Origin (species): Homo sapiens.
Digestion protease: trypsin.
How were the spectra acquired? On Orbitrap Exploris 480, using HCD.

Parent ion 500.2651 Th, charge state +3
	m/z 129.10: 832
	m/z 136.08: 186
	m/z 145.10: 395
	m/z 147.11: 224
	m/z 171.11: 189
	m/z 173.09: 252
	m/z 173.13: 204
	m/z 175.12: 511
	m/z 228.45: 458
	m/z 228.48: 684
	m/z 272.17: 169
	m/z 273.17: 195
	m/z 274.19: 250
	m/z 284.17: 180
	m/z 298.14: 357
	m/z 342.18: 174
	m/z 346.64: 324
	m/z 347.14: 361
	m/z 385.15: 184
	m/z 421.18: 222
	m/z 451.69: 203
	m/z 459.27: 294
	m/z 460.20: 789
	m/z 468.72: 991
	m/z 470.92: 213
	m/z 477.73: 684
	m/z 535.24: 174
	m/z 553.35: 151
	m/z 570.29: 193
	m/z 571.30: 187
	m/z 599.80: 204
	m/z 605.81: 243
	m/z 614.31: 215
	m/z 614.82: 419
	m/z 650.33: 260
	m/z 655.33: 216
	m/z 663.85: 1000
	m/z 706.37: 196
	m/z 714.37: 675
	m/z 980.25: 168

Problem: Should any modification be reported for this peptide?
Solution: No.

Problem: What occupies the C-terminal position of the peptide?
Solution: The residue is lysine (K).

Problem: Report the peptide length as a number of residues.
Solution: Its length is 12 residues.

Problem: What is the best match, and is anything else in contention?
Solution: ATVEREMELRHK (high, 99%)

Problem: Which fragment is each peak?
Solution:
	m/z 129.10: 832 y1-H2O
	m/z 136.08: 186 none
	m/z 145.10: 395 a2
	m/z 147.11: 224 y1
	m/z 171.11: 189 none
	m/z 173.09: 252 b2
	m/z 173.13: 204 none
	m/z 175.12: 511 none
	m/z 228.45: 458 none
	m/z 228.48: 684 none
	m/z 272.17: 169 none
	m/z 273.17: 195 none
	m/z 274.19: 250 none
	m/z 284.17: 180 y2
	m/z 298.14: 357 none
	m/z 342.18: 174 none
	m/z 346.64: 324 none
	m/z 347.14: 361 none
	m/z 385.15: 184 none
	m/z 421.18: 222 none
	m/z 451.69: 203 none
	m/z 459.27: 294 none
	m/z 460.20: 789 none
	m/z 468.72: 991 none
	m/z 470.92: 213 none
	m/z 477.73: 684 none
	m/z 535.24: 174 none
	m/z 553.35: 151 y4
	m/z 570.29: 193 none
	m/z 571.30: 187 none
	m/z 599.80: 204 b10-NH3^2
	m/z 605.81: 243 y9-NH3^2
	m/z 614.31: 215 y9^2
	m/z 614.82: 419 none
	m/z 650.33: 260 none
	m/z 655.33: 216 y10-NH3^2
	m/z 663.85: 1000 y10^2
	m/z 706.37: 196 none
	m/z 714.37: 675 y11^2
	m/z 980.25: 168 none

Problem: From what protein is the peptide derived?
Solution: ATPase family AAA domain-containing protein 3A (ATAD3A, Q9NVI7), residues 172 to 183; the same sequence is also encoded elsewhere (other genes: 1).

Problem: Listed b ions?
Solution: b2.

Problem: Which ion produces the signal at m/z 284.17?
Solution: Peak at m/z 284.17, assigned y2: the last 2 residues (HK), charge 1+.

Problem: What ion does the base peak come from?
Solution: The peak at m/z 663.85 belongs to y10^2, i.e. the last 10 residues (VEREMELRHK), charge 2+.